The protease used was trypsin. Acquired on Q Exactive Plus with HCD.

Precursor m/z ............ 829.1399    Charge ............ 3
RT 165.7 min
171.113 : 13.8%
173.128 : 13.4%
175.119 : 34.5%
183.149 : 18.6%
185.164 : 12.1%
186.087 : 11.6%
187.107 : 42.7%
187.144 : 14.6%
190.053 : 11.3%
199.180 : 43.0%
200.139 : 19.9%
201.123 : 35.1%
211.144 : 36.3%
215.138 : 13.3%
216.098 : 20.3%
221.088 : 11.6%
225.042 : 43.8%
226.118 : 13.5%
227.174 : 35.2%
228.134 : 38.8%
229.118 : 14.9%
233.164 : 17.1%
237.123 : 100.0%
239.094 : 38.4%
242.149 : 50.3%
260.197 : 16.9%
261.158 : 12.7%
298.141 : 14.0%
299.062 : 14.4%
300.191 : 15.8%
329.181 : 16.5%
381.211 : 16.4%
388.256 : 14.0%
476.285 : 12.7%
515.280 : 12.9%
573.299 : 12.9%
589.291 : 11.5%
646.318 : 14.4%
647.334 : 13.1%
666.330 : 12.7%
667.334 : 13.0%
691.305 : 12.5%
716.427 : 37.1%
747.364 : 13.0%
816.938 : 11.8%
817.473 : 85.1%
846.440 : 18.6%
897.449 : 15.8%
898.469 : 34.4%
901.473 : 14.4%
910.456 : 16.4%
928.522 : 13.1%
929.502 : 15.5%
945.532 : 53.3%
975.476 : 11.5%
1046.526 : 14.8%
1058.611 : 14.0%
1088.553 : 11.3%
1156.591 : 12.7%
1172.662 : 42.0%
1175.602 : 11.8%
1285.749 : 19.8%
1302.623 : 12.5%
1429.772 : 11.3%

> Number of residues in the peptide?
The peptide is 22 residues long.

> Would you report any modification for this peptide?
No, there is none to report.

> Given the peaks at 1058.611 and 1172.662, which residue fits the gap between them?
Spacing 114.051 -> asparagine (N), residue mass 114.043.

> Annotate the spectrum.
b2	187.107
y2	260.197
b3	300.191
internal LQS	329.181
y3	388.256
b5	515.280
internal PLFSQ	573.299
y6	716.427
y7	817.473
y8	945.532
y9	1058.611
y10	1172.662
y11	1285.749

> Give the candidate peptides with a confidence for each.
SVLQSPLFSQILNLQTSLQQLK
Estimated probability: 0.99

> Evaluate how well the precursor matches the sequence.
m/z calculated: 829.1390. Resulting error: +1.1 ppm.

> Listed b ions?
b2, b3 and b5.

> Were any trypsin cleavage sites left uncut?
No site was missed.